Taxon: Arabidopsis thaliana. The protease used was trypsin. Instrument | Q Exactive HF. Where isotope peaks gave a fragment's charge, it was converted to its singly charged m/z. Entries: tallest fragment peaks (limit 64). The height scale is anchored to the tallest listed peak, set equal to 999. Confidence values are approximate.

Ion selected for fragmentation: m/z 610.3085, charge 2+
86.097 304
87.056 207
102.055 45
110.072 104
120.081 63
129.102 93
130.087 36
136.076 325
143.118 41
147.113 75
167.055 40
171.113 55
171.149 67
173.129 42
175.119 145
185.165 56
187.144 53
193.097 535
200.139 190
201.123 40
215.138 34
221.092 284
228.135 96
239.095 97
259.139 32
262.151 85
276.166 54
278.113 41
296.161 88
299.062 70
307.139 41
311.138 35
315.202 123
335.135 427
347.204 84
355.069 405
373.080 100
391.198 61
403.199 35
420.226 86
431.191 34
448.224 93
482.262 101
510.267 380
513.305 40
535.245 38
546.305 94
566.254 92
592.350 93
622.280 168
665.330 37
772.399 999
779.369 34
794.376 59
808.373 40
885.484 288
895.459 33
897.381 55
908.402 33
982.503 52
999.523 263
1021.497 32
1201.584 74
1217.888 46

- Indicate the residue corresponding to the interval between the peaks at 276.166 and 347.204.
  Taking the difference yields 71.038, in agreement with alanine (A), residue mass 71.037.

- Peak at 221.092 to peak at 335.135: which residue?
  The step is 114.043; asparagine (N) has residue mass 114.043 and matches it.

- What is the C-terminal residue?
  R = arginine.

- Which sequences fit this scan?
  GYNLYVYATR
How sure: high, 99%

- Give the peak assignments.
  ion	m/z
y6	772.40
a2	193.10
b3	335.14
y4	510.27
imm Y	136.08
imm L/I	86.10
y7	885.48
b2	221.09
y8	999.52
imm N	87.06
int. NL-CO	200.14
y1	175.12
int. NL	228.14
b4	448.22
a4	420.23
y3	347.20
int. YNL	391.20
y2	276.17
y8-NH3	982.50
int. YN	278.11
a3	307.14
b4-NH3	431.19
y2-NH3	259.14

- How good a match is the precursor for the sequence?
  Theoretical m/z = 610.3089, thus error = -0.7 ppm.

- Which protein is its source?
  F-box protein (DUF295) (ATFDB2, Q9SXC7), residues 228 to 237; number of other genes with the same peptide: 8.

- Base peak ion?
  The annotation at m/z 772.399 is y6, which stands for the last 6 residues (YVYATR), charge 1+.

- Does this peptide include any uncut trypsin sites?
  Missed sites: 0.